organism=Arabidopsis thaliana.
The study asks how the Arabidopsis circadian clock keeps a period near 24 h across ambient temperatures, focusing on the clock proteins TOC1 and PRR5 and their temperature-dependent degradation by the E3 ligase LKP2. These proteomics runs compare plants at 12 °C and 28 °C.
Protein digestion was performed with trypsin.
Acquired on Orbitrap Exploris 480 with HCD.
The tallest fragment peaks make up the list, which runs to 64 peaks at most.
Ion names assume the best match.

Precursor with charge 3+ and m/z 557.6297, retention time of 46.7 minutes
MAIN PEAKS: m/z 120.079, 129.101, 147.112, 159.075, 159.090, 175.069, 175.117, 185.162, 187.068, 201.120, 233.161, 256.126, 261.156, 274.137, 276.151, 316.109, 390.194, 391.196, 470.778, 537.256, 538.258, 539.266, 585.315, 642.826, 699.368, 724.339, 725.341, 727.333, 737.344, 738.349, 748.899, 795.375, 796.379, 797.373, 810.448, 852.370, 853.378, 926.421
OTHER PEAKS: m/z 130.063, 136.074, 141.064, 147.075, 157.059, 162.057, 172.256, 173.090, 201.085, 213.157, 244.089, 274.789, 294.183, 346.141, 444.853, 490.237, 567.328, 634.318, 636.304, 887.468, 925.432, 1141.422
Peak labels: 699.368: y_13 2+ | 642.826: y_12 2+ | 585.315: y_11 2+ | 470.778: y_9 2+ | 256.126: b_3-H2O | 175.117: y_1 | 748.899: y_14 2+ | 810.448: y_8-NH3 | 175.069: b_2 | 274.137: b_3 | 567.328: y_5-NH3 | 147.075: a_2 | 157.059: b_2-H2O | 634.318: y_12-NH3 2+
Top candidate: SSVLDNDIGSVGPVRR (strong, 90%)
Molecular formula: C69H119N23O25 | Precursor mass error: -4.5 ppm | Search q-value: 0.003 | Order not fixed by the main ion series: N6-D7, I8-R15